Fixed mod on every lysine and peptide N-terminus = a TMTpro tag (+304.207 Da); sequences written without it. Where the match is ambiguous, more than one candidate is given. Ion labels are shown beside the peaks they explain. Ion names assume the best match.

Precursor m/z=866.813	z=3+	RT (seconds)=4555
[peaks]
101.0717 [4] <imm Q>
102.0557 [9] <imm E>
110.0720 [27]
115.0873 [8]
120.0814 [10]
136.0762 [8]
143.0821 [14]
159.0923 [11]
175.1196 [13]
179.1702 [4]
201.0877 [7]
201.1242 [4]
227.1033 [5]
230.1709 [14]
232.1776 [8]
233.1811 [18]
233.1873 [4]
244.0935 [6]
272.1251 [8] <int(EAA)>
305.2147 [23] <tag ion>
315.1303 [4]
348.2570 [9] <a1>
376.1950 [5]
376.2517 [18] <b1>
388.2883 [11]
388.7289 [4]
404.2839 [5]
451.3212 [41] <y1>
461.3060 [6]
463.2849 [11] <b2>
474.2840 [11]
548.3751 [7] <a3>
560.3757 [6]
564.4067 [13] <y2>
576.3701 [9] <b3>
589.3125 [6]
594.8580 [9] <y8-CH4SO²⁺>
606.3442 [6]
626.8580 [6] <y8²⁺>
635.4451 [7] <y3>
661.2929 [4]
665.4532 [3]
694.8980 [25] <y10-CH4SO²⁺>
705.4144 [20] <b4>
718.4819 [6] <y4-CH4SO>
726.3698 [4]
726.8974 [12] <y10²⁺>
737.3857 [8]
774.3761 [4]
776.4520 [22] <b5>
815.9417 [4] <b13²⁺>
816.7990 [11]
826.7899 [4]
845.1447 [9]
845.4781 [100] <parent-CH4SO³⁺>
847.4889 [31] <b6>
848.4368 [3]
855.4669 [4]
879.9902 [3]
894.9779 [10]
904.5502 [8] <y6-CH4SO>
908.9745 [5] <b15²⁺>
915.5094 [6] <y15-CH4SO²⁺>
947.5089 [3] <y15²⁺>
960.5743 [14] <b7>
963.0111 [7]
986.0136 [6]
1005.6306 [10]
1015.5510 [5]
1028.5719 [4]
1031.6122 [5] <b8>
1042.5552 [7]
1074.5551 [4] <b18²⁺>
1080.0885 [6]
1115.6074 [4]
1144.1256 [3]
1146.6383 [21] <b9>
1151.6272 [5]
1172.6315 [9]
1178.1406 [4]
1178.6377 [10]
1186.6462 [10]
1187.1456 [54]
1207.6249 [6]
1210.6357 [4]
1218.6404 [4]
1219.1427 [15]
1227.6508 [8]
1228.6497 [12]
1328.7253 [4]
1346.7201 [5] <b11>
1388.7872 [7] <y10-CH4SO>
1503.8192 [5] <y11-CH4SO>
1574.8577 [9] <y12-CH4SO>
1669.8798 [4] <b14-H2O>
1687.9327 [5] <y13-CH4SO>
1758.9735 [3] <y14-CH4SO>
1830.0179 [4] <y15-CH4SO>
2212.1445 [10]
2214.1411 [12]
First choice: ASLEAAIADAEQRGEM(+15.99)AIK
Probability correct: 99%
PTMs: oxidation on M16; Formula: C98[13C]14H190N26[15N]4O37S; Theoretical neutral mass: 2597.3980 Da; Bond coverage: 15 of 18; Protein match: Keratin, type II cytoskeletal 8 (Krt8, P11679); Position in protein: 335-353; Observed mass: 2597.417 Da; Stretches of unproven order: A10-E11, Q12-R13, G14-E15

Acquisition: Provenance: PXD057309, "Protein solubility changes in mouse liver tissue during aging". Species of origin: Mus musculus. Sample conditions: run type: fraction series; material: liver; fraction: 40. The digest was prepared with trypsin. Mass spectrometer: Orbitrap Exploris 480. Fragmentation method: HCD.